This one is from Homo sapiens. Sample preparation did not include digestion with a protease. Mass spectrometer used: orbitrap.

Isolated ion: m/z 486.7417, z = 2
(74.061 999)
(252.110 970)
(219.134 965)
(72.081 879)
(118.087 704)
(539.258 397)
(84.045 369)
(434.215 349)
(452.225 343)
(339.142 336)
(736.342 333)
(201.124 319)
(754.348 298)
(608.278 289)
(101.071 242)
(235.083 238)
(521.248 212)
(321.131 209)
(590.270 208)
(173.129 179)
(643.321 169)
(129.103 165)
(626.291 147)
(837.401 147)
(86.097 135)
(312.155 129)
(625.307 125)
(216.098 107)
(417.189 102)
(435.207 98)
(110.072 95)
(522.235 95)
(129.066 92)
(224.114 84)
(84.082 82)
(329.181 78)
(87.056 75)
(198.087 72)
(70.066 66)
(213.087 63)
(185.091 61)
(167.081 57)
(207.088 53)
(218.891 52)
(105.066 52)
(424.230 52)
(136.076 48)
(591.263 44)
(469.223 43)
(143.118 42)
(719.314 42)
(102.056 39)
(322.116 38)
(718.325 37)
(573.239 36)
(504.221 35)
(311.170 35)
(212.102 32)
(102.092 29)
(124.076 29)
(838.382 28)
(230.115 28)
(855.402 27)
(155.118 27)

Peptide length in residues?
It contains 9 residues.

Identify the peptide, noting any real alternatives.
NHSISSQTV
Estimated probability: 99%

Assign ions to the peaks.
72.081 immonium V; 74.061 immonium T; 84.045 immonium Q-NH3; 86.097 immonium L/I; 87.056 a1; 101.071 immonium Q; 110.072 immonium H; 118.087 y1; 198.087 int SQ-H2O; 201.124 y2-H2O; 212.102 int QT-H2O; 216.098 int SQ; 219.134 y2; 224.114 a2; 230.115 int QT; 235.083 b2-NH3; 252.110 b2; 321.131 b3-H2O; 322.116 b3-NH3; 329.181 y3-H2O; 339.142 b3; 424.230 a4; 434.215 b4-H2O; 452.225 b4; 522.235 b5-NH3; 539.258 b5; 608.278 b6-H2O; 626.291 b6; 736.342 b7-H2O; 754.348 b7; 855.402 b8

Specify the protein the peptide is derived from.
Neuron navigator 2 (NAV2, Q8IVL1), residues 653 to 661.